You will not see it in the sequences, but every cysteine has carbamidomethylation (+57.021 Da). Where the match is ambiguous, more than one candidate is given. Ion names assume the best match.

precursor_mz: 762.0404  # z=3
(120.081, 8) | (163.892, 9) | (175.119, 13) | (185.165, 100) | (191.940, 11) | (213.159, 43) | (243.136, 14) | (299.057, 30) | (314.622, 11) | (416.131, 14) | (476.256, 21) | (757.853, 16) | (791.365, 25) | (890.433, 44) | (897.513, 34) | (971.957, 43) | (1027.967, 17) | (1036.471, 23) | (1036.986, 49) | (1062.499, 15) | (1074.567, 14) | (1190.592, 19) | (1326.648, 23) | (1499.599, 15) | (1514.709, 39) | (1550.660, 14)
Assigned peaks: y1 +R at 175.119 | y4 +GFP at 476.256 | y7 +DAE at 791.365 | y8 +V at 890.433 | y10 +AL at 1074.567 | y12 +HD at 1326.648 | y14 +GM at 1514.709 | y14^2 at 757.853 | y18^2 at 971.957 | y19^2 +E at 1036.471 | b2 +VL at 213.159 | y19-NH3^2 at 1027.967 | a2 at 185.165 | internal LE at 243.136 | F immonium at 120.081
Top candidate: VLETNNVGMHDALVDAEGFPR
How sure: 90%
Next best: none
Mods: none
Elemental formula: C98H154N28O33S
Calculated monoisotopic mass: 2283.0954 Da
Error: +1.7 ppm
Intensity explained: 67%
Bond coverage: 9 of 20
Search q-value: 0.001
Taxon: Trichoplusia ni
Specificity: one end was not made by the enzyme

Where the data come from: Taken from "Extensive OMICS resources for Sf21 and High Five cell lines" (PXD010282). The study covers Spodoptera frugiperda and Trichoplusia ni. The sample: strain: High Five; material: cells; extract: tryptic peptides, high pH reversed-phase prefractionated; method: MaxQuant Andromeda peak list, HCD FTMS. Protease: trypsin. Peaks come from MaxQuant's processed lists, in which most multiply charged fragments are given as 1+.